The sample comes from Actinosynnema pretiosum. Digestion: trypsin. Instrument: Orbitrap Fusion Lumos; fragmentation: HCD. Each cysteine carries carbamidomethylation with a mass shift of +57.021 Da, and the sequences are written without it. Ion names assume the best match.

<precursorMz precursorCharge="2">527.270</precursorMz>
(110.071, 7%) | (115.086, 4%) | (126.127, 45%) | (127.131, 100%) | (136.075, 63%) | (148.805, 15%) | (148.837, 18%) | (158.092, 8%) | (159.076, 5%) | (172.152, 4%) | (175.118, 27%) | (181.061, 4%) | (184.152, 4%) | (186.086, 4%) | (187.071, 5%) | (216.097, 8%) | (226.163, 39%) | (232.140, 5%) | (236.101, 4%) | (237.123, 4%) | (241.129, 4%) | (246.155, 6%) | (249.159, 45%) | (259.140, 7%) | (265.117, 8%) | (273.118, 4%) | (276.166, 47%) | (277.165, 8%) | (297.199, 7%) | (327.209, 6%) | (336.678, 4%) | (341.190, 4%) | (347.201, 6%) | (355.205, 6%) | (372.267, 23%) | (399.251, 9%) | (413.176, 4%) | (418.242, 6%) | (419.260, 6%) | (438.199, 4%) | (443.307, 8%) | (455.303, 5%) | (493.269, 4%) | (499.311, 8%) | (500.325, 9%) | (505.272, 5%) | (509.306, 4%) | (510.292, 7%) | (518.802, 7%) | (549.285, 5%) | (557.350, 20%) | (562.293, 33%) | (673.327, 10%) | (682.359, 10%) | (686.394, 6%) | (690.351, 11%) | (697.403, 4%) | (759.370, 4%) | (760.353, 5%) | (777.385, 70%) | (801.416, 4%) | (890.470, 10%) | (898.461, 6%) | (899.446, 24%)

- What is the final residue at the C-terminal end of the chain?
  R (arginine).

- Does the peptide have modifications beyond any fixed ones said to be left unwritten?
  No reportable modification.

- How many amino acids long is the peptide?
  It has 10 residues.

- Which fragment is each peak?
  175.118  y1
276.166  y2
347.201  y3
418.242  y4
505.272  y5
562.293  y6
690.351  y7
777.385  y8
890.470  y9
158.092  y1-NH3
673.327  y7-NH3
336.678  y7-H2O++
759.370  y8-H2O
259.140  b2-H2O
760.353  b8-H2O
249.159  a2
159.076  int(SA)
186.086  int(QG)
216.097  int(SQ)
273.118  int(SQG)
136.075  imm. Y

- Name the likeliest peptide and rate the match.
  YLSQGSAATR
Chance of being right: 99%
Competing matches: n/a

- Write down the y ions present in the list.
  y1, y2, y3, y4, y5, y6, y7, y8 and y9.

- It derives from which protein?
  Fused isobutyryl-CoA mutase (icmF, A0AA45LA34), residues 612 to 621.

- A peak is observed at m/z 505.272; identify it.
  That's y5 at m/z 505.272, in other words the last 5 residues (SAATR), charge 1+.

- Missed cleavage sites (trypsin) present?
  None.